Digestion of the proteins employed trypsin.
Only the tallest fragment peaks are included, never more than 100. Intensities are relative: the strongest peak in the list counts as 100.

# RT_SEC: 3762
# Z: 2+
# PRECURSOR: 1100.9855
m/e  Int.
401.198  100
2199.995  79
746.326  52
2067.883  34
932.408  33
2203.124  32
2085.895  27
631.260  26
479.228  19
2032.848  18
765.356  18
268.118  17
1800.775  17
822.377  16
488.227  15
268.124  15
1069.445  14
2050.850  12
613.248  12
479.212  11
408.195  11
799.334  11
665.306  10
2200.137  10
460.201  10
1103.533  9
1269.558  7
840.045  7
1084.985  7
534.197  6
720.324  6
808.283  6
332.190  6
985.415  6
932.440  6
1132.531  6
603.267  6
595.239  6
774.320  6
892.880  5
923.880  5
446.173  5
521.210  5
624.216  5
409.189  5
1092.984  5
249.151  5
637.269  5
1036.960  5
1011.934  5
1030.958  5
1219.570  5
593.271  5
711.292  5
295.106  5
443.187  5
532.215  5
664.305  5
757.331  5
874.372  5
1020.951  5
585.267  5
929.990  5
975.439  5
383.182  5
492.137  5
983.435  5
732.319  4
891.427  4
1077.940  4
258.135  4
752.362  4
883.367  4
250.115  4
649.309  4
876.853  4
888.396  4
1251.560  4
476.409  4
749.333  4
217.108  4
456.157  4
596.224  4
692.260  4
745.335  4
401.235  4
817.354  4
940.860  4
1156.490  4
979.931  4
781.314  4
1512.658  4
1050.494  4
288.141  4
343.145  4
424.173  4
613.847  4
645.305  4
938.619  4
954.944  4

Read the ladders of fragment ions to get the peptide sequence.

The precursor sits at m/z 1100.9855 with charge 2+, so the neutral mass is 2199.956 Da.

y-ion series, C-terminus onward, starting at 19.018 (water plus a proton):
y 401.198: +382.180 = a gap, left open
y 488.227: +87.029 = S
y 746.326: +258.099 = tentatively E + E
y 932.408: +186.082 = W
y 1132.531: +200.123 = possibly L/I + S, or T + V
y 1219.570: +87.039 = S
The whole peptide (MH+) lies 981.39 above the last y ion, matching a gap, left open

b ladder, starting at 1.007 for a proton, read from the N-terminus:
b2 295.106: +294.099 = possibly F + M(+15.99), or M + Y
b3 408.195: +113.089 = L/I
b4 479.228: +71.033 = A
b5 593.271: +114.043 = N
b6 664.305: +71.034 = A
b7 765.356: +101.051 = T
b8 822.377: +57.021 = G
b10 1069.445: +247.068 = possibly C(+57.02) + S
b11 1156.490: +87.045 = S
b12 1269.558: +113.068 = L/I
b14 1512.658: +243.100 = possibly D + Q, or E + N, or G + W
b 1800.775: +288.117 = possibly C(+57.02) + K
b 2085.895: +285.120 = a gap, left open
What remains between the final b ion and the whole peptide (MH+, less water)? 97.06 = P

b 822.377 plus y 1219.570 differs from the neutral mass plus two protons by 160.02 = C(+57.02)
b 1512.658 plus y 746.326 differs from the neutral mass plus two protons by 57.01 = G
b 1512.658 plus y 488.227 differs from the neutral mass plus two protons by 201.09 = possibly N + S

Reading, N- to C-terminus: [gap 294.099]LANATGC[Carbamidomethyl]SSLWG[gap 201.09]S[gap 285.120]P (unresolved stretches are given as masses). Leu and Ile weigh the same, so both are written L.

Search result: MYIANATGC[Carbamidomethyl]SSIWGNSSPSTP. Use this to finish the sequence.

294.099 = MY (calculated 294.104)
201.09 = NS (calculated 201.075)
285.120 = PST (calculated 285.132)
Peptide mass: 2199.957 Da (calculated).

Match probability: 99%
Ions assigned: b2+ = 295.106, y4+ = 401.198, b3+ = 408.195, b4+ = 479.228, y5+ = 488.227, b5+ = 593.271, b6+ = 664.305, y8+ = 746.326, b7+ = 765.356, b8+ = 822.377, y9+ = 932.408, b10+ = 1069.445, y11+ = 1132.531, b11+ = 1156.490, y12+ = 1219.570, b12-H2O+ = 1251.560, b12+ = 1269.558, b14+ = 1512.658, b17+ = 1800.775, b20-H2O+ = 2067.883, b20+ = 2085.895